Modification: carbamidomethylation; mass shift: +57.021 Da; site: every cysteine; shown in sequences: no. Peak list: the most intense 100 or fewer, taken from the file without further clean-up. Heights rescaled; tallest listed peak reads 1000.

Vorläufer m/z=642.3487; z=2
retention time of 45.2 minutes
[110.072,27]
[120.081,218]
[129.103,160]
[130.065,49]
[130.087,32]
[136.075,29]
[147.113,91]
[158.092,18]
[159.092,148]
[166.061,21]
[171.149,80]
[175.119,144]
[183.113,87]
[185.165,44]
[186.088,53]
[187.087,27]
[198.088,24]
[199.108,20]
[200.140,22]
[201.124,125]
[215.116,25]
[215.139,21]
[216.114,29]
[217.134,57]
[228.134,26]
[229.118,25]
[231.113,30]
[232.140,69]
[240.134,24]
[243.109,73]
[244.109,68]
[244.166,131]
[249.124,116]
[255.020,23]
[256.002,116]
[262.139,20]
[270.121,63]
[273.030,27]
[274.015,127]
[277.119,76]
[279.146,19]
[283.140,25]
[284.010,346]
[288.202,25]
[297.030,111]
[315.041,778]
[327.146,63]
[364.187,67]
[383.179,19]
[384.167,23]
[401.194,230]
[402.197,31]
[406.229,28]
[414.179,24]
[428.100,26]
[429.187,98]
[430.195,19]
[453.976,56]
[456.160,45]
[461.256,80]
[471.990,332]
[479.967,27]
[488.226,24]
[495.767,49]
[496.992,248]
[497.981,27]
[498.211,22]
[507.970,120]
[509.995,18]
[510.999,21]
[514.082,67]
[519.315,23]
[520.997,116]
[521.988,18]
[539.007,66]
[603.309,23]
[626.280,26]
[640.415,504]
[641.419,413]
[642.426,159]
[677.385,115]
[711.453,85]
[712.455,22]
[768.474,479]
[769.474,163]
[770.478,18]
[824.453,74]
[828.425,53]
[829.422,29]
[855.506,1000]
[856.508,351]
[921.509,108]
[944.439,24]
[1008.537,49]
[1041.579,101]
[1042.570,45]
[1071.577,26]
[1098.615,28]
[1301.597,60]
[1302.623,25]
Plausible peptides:
* GGAGWSGAPAALLR: confident, 99%
Modifications: none | Elemental formula: C57H90N18O16 | Matched intensity: 43% | Cleavages seen: 8 of 13 | Species: Homo sapiens | Neutral mass: 1282.683 Da | Residues the ladder does not order: G1-A3, P9-L12
Ion assignments: 158.09: a3; 159.09: immonium W; 175.12: y1; 186.09: b3; 215.12: a4; 240.13: int. APA; 243.11: b4; 288.20: y2; 401.19: a5; 402.20: a5+i; 429.19: b5; 498.21: b6-H2O; 640.42: y6; 641.42: y6+i; 642.43: y6+2i; 711.45: y7; 712.46: y7+i; 768.47: y8; 769.47: y8+i; 770.48: y8+2i; 855.51: y9; 856.51: y9+i; 1041.58: y10; 1098.62: y11

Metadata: The sample under study is from Homo sapiens. For these spectra the fragmentation method was HCD.